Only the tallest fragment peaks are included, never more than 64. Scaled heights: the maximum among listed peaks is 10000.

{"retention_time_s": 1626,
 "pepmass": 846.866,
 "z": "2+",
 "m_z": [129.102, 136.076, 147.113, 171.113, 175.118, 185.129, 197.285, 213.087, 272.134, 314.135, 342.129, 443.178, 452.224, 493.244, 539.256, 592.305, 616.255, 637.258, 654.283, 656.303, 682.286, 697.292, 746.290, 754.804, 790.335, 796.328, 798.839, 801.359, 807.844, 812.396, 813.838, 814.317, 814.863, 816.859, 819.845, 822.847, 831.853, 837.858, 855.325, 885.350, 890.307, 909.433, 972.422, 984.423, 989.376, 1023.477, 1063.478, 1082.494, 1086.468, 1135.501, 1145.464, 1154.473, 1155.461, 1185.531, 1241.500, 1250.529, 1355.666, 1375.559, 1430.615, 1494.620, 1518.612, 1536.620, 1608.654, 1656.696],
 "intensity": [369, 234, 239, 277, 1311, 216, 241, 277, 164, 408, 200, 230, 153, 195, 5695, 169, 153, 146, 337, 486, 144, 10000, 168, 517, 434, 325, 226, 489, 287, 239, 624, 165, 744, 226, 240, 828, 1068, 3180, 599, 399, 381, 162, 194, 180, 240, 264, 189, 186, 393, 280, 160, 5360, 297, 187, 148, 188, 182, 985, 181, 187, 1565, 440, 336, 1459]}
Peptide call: IADGSSGVVAC(+57.02)DSYNR plus a sodium ion in place of a proton (+21.982 Da), site not determined
How sure: fairly high, 90%
From protein: beta-glucosidase (SMACR_02293, A0A8S8ZHS7)
Residues: 42-57
Observed mass: 1691.717 Da
Assigned peaks:
175.118  y1
452.224  y3
539.256  y4
654.283  y5
814.317  y6
885.350  y7
984.423  y8
754.804  y14++
185.129  b2
1154.473  b12
1241.500  b13
1518.612  b15
272.134  y2-NH3
637.258  y5-NH3
746.290  y14-NH3++
837.858  precursor-H2O++
171.113  int VA
136.076  imm(Y)

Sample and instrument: Sample source (organism): Sordaria macrospora. Conditions of this sample: strain: R19027 (wild type); genotype: wild type; genome: PRJNA391581; material: mycelium; time: 7 days; medium: BMM liquid medium; method: trypsin digestion, pH 8. Protease used: trypsin.